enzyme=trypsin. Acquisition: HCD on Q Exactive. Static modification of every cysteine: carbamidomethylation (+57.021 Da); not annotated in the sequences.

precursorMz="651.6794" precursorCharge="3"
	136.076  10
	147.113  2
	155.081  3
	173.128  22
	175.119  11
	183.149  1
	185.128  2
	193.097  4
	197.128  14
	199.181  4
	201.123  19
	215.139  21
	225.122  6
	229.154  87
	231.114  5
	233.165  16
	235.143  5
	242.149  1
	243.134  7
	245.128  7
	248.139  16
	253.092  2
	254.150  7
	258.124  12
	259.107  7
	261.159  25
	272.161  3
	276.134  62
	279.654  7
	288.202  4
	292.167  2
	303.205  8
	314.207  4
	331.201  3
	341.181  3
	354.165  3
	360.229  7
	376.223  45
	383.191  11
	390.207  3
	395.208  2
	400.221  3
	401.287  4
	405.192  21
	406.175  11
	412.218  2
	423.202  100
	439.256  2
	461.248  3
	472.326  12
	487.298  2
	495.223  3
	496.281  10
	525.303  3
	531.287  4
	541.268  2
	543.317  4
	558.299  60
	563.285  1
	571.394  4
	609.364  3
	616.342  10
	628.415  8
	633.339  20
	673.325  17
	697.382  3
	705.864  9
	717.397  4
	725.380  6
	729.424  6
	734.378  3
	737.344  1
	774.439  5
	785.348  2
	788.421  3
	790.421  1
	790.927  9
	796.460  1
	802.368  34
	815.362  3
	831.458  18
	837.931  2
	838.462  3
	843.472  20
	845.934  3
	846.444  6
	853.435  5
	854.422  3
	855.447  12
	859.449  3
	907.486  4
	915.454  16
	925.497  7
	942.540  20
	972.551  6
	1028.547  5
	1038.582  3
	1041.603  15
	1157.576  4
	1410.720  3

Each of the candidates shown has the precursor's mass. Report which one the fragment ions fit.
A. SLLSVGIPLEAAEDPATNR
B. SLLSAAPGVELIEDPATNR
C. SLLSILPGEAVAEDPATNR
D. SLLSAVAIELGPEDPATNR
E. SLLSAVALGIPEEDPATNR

Option B. b and y ions matched: 9 for A, 19 for B, 9 for C, 9 for D and 9 for E.

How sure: 99%
Explained peaks:
- a2, 173.128
- y1, 175.119
- b2, 201.123
- int PGV, 254.150
- int LSA, 272.161
- y5++, 279.654
- b3, 314.207
- int PGVE, 383.191
- y3, 390.207
- y4, 461.248
- b6-H2O, 525.303
- y5-NH3, 541.268
- b6, 543.317
- y5, 558.299
- int PGVELI, 609.364
- y6, 673.325
- b8, 697.382
- y13++, 705.864
- y7-NH3, 785.348
- b9, 796.460
- y7, 802.368
- b10-H2O, 907.486
- y8, 915.454
- b10, 925.497
- y9, 1028.547
- b11, 1038.582
- y10, 1157.576
- y13, 1410.720
Apparently also in the isolation window: EIELEDHIENTGVALIR (3+), giving b2 243.134, y2 288.202, y3 401.287, y4 472.326, y5 571.394, y6 628.415, y9 972.551